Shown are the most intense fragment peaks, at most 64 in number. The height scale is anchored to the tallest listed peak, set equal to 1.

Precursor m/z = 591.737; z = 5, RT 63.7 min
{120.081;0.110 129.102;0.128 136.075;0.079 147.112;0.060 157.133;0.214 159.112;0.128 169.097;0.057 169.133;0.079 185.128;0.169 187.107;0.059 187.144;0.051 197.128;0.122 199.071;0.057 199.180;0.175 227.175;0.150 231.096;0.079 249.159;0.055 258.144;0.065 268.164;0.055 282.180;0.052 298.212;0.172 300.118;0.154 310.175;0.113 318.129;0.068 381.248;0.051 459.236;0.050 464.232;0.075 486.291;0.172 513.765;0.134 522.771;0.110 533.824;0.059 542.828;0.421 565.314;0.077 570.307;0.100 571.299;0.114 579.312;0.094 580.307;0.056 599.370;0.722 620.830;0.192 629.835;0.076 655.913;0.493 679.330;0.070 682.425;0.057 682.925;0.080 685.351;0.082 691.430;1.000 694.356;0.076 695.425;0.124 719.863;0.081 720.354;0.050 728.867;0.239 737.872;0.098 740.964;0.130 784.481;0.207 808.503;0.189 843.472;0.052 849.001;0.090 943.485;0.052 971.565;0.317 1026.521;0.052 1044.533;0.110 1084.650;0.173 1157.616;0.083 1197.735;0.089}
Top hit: VPALKDGDFTLTESVAILLYLTRKYK, 99%
PTMs: none | Theoretical neutral mass: 2953.6528 Da | Explained intensity: 91% | Observed mass: 2953.649 Da | Residues the ladder does not order: V1-P2, K5-F9, T22-K24
Fragment ions:
{120.081;0.110(imm. F) 129.102;0.128(y1-H2O) 136.075;0.079(imm. Y) 147.112;0.060(y1) 157.133;0.214(int. AL-CO) 159.112;0.128(int. SV-CO) 169.097;0.057(int. PA) 169.133;0.079(a2) 185.128;0.169(int. AL) 187.107;0.059(int. SV) 187.144;0.051(none) 197.128;0.122(b2) 199.071;0.057(none) 199.180;0.175(int. IL-CO) 227.175;0.150(int. IL) 231.096;0.079(int. TE) 249.159;0.055(none) 258.144;0.065(int. SVA) 268.164;0.055(b3) 282.180;0.052(int. PAL) 298.212;0.172(int. AIL) 300.118;0.154(int. TES-H2O) 310.175;0.113(y2) 318.129;0.068(int. TES) 381.248;0.051(b4) 459.236;0.050(none) 464.232;0.075(none) 486.291;0.172(y7^2) 513.765;0.134(b10-H2O^2) 522.771;0.110(b10^2) 533.824;0.059(y8-H2O^2) 542.828;0.421(y8^2) 565.314;0.077(none) 570.307;0.100(b11-H2O^2) 571.299;0.114(none) 579.312;0.094(b11^2) 580.307;0.056(none) 599.370;0.722(y9^2) 620.830;0.192(b12-H2O^2) 629.835;0.076(b12^2) 655.913;0.493(y10^2) 679.330;0.070(none) 682.425;0.057(y11-H2O^2) 682.925;0.080(y11-H2O^2 isotope) 685.351;0.082(b13-H2O^2) 691.430;1.000(y11^2) 694.356;0.076(b13^2) 695.425;0.124(y5) 719.863;0.081(none) 720.354;0.050(none) 728.867;0.239(b14-H2O^2) 737.872;0.098(b14^2) 740.964;0.130(y12^2) 784.481;0.207(y13^2) 808.503;0.189(y6) 843.472;0.052(none) 849.001;0.090(y14^2) 943.485;0.052(b9) 971.565;0.317(y7) 1026.521;0.052(b10-H2O) 1044.533;0.110(b10) 1084.650;0.173(y8) 1157.616;0.083(b11) 1197.735;0.089(y9)}

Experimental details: This one is from Homo sapiens. Digestion was done with trypsin. Fragmentation | HCD.